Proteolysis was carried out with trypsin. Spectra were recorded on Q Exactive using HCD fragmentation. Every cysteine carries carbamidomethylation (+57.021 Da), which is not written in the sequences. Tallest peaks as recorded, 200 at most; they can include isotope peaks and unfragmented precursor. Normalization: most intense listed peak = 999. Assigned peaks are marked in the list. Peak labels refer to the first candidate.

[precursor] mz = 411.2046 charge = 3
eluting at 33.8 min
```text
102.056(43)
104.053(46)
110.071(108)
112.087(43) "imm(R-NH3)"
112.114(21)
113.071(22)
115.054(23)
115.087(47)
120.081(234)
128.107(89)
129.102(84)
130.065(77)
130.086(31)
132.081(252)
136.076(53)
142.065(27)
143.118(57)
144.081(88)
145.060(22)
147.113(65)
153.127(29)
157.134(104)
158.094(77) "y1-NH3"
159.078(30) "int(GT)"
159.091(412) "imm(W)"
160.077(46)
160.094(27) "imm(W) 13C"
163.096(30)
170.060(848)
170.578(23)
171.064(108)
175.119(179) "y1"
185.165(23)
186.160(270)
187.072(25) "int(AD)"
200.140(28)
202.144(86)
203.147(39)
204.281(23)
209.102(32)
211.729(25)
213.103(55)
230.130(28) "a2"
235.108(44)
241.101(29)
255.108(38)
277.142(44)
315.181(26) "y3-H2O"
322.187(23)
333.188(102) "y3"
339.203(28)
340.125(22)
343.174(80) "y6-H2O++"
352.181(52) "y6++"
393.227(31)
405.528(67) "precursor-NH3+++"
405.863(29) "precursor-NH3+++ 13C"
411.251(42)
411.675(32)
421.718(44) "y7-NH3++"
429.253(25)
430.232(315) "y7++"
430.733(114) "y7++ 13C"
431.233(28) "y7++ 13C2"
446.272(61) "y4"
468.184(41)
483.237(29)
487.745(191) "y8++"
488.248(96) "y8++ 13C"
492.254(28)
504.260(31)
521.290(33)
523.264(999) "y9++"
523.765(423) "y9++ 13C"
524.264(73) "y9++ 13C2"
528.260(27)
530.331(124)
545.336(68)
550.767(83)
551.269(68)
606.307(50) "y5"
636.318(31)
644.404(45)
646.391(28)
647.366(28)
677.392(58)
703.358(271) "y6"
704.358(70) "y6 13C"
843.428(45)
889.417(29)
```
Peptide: WADRPCLGTR (very strong, 99%)
Elemental formula: C52H82N18O15S | Intensity explained: 48% | Cleavages seen: 8 of 9 | Order not shown by the fragments: G8-T9